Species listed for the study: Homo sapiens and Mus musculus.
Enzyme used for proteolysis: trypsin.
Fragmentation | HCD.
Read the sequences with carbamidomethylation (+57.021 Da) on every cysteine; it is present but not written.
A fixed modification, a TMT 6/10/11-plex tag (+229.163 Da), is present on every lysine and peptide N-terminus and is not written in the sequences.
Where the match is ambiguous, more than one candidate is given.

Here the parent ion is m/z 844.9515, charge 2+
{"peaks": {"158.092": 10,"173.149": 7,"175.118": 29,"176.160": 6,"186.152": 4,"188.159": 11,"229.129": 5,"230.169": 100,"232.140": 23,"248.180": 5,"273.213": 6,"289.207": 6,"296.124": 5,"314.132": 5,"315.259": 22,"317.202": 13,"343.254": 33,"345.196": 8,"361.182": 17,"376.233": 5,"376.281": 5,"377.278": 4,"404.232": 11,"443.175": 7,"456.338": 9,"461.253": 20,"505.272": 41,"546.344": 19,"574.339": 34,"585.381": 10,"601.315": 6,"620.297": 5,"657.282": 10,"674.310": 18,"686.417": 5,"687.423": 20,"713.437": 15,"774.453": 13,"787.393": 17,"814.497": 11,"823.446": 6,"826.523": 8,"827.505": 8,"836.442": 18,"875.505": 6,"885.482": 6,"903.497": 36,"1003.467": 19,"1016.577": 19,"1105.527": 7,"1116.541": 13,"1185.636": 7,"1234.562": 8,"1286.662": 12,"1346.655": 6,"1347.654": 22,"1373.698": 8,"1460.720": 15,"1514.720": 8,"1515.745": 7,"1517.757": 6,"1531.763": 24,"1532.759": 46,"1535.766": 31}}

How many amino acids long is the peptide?
A total of 13 residues.

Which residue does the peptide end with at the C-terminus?
R, arginine.

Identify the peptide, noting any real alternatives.
IIEQINEDTGTAR
Certainty: 0.99

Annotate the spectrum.
175.118 [y1 +R], 505.272 [y5], 620.297 [y6 +D], 1346.655 [y12], 343.254 [b1 +I], 456.338 [b2 +I], 585.381 [b3 +E], 713.437 [b4 +Q], 826.523 [b5 +I], 158.092 [y1-NH3], 229.129 [y2-NH3], 315.259 [a1], 836.442 [parent-NH3^2], 230.169 [tag ion]

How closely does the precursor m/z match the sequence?
Using the theoretical m/z of 844.9545, one obtains an error of -3.5 ppm.

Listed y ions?
y1, y5, y6 and y12.